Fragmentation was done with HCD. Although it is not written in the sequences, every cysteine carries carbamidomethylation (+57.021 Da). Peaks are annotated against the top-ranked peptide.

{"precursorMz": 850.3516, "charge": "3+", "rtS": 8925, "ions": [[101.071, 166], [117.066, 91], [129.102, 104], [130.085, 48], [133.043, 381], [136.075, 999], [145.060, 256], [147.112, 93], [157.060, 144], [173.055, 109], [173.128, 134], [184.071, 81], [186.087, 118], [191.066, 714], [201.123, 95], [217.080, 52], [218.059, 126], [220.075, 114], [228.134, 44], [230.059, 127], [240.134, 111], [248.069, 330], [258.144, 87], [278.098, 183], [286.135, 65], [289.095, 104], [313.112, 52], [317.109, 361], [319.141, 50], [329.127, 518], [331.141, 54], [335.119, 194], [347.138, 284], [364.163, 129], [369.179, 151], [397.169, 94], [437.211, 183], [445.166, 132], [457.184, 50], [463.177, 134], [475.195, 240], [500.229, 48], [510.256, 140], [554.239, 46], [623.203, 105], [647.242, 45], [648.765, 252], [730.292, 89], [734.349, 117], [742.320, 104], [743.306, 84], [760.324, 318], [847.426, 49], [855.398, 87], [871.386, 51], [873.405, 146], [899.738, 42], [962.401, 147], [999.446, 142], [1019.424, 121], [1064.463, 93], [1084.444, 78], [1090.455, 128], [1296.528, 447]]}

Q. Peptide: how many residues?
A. Length: 23 residues.

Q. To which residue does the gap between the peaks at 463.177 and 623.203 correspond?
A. The peaks are 160.026 apart, matching cysteine (C) with carbamidomethylation with residue mass 160.031.

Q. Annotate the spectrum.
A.
imm(Q): 101.07
int(GS-CO): 117.07
a1: 133.04
imm(Y): 136.08
int(GS): 145.06
y2-H2O: 173.06
int(QG): 186.09
y2: 191.07
int(GC): 218.06
a2: 220.08
int(VQ): 228.13
b2-H2O: 230.06
b2: 248.07
y3: 278.10
int(CQ): 289.10
y4-H2O: 317.11
a3: 319.14
b3-H2O: 329.13
int(LGC): 331.14
y4: 335.12
b3: 347.14
y5-H2O: 445.17
b4-H2O: 457.18
y5: 463.18
b4: 475.20
y6: 623.20
b6: 647.24
y12(2+): 648.77
y13(2+): 730.29
b7-H2O: 742.32
b7-NH3: 743.31
b7: 760.32
b8-H2O: 855.40
b8: 873.41
y10: 1084.44
b10: 1090.46
y12: 1296.53

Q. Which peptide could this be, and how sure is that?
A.
#1 CSVQN[+0.9840]GLLGCYPDRFGTCQGSGD: confident, 99%

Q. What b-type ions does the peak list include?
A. b2, b3, b4, b6, b7, b8 and b10.

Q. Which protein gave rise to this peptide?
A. IgGFc-binding protein (FCGBP, Q9Y6R7), residues 847 to 869.